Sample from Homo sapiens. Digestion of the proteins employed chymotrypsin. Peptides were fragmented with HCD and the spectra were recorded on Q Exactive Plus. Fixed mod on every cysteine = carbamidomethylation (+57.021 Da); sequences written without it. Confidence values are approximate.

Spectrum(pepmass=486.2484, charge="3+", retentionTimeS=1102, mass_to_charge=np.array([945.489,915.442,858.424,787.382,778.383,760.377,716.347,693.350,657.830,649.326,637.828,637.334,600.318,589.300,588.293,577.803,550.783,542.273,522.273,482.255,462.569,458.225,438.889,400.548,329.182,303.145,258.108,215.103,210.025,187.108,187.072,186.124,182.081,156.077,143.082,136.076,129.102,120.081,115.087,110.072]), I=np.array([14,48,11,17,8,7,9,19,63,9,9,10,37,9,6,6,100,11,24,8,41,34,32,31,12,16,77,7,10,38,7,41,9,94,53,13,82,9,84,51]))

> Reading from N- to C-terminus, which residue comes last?
The residue is histidine (H).

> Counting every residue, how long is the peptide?
The peptide is 14 residues long.

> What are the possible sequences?
AADVGKGAAQREFH
Posterior probability: 99%

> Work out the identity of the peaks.
156.077 [y1], 303.145 [y2], 588.293 [y4], 716.347 [y5], 787.382 [y6], 858.424 [y7], 915.442 [y8], 458.225 [y8++], 522.273 [y9++], 550.783 [y10++], 600.318 [y11++], 400.548 [y11+++], 657.830 [y12++], 438.889 [y12+++], 693.350 [y13++], 462.569 [y13+++], 143.082 [b2], 258.108 [b3], 577.803 [b12++], 542.273 [y10-NH3++], 115.087 [a2], 186.124 [internal GK], 187.072 [internal AD], 187.108 [internal DV-CO], 215.103 [internal DV], 110.072 [imm(H)], 120.081 [imm(F)]